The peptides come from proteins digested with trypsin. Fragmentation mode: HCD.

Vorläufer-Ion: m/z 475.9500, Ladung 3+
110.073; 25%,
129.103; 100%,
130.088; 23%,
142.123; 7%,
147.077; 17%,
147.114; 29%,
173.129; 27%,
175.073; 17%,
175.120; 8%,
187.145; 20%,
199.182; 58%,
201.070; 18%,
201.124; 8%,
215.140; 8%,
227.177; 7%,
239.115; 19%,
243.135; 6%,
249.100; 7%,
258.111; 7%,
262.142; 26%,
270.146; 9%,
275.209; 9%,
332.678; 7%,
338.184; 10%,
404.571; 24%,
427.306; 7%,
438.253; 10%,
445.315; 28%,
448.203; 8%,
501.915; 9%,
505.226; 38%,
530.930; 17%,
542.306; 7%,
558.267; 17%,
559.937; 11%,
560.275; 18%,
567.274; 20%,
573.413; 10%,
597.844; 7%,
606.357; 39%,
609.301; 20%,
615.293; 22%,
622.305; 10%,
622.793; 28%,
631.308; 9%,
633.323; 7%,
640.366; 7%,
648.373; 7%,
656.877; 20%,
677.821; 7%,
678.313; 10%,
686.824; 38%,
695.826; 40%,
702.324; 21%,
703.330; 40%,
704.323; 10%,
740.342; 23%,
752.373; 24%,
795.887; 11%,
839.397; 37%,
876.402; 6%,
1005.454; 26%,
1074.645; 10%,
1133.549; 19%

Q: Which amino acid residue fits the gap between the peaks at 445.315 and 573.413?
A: Observed difference: 128.098. Matching residue: lysine (K). Residue mass: 128.095.

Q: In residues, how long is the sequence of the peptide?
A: Residue count: 12.

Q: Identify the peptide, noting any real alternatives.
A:
  ITHQEMIKGIKK (0.99)

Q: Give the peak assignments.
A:
110.073,Imm-H
129.103,y1-H2O
130.088,y1-NH3
147.114,y1
187.145,a2
215.140,b2
275.209,y2
404.571,y10^3
427.306,y4-H2O
438.253,y11^3
445.315,y4
573.413,y5
597.844,y10-NH3^2
606.357,y10^2
609.301,b5
640.366,b11^2
656.877,y11^2
740.342,b6
1074.645,y9